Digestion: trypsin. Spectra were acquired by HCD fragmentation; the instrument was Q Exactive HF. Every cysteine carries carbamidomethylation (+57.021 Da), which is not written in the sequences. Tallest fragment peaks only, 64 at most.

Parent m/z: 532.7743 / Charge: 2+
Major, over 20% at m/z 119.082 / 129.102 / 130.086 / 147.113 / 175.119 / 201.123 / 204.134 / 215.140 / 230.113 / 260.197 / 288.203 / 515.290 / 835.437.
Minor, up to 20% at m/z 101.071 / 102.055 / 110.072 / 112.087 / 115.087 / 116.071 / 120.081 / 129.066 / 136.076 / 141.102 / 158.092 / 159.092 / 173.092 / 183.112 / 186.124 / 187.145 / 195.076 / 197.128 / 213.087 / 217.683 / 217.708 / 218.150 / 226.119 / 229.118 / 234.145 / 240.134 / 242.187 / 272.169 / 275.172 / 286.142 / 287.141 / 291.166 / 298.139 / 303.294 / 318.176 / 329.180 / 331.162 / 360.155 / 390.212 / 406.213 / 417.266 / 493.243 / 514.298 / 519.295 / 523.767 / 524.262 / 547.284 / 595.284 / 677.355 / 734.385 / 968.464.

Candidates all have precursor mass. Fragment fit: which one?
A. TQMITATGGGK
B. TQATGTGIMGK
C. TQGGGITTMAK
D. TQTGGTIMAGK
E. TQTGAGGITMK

D, TQTGGTIMAGK. Totals of matched b and y ions: 5 for A, 4 for B, 4 for C, 10 for D and 6 for E.

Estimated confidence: almost certain
Fragment annotation:
y1: 147.113
y2: 204.134
y3: 275.172
y4: 406.213
y5: 519.295
y7: 677.355
y8: 734.385
y9: 835.437
b2: 230.113
b3: 331.162
y1-H2O: 129.102
y1-NH3: 130.086
y2-H2O: 186.124
b2-NH3: 213.087
parent-H2O^2: 523.767
parent-NH3^2: 524.262
internal GGTI: 329.180
immonium Q: 101.071